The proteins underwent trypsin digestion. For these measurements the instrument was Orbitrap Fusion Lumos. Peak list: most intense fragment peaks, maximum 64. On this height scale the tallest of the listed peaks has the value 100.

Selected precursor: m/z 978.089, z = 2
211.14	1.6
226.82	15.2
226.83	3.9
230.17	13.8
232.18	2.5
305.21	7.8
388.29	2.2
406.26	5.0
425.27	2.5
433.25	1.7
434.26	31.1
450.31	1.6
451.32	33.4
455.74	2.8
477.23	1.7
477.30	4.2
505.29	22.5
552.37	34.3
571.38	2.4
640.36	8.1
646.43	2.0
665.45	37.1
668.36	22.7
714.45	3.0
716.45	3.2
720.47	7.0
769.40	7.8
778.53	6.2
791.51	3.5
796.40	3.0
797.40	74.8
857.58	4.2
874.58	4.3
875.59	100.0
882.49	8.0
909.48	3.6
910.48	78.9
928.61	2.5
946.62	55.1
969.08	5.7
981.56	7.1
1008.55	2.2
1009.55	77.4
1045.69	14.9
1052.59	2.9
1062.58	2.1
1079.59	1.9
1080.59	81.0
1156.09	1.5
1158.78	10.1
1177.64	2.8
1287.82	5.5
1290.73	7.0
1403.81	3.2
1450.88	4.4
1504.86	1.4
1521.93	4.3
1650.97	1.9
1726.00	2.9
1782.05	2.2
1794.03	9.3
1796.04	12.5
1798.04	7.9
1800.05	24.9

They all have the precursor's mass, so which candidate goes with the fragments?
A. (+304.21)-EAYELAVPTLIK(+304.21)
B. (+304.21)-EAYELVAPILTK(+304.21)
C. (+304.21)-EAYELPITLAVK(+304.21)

Answer: B
For the b and y ions, the match counts are 16 for A, 22 for B and 12 for C.

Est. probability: 0.99
Annotation:
451.32  y1
552.37  y2
665.45  y3
778.53  y4
875.59  y5
946.62  y6
1045.69  y7
1158.78  y8
1287.82  y9
1450.88  y10
1521.93  y11
434.26  b1
505.29  b2
668.36  b3
797.40  b4
910.48  b5
1009.55  b6
1080.59  b7
1177.64  b8
1290.73  b9
1403.81  b10
1504.86  b11
857.58  y5-H2O
928.61  y6-H2O
571.38  y8-NH3 2+
1062.58  b7-H2O
406.26  a1
477.30  a2
640.36  a3
769.40  a4
882.49  a5
981.56  a6
1052.59  a7
969.08  prec-H2O 2+
211.14  int PI
425.27  int PILT
477.23  int AYEL
305.21  whole tag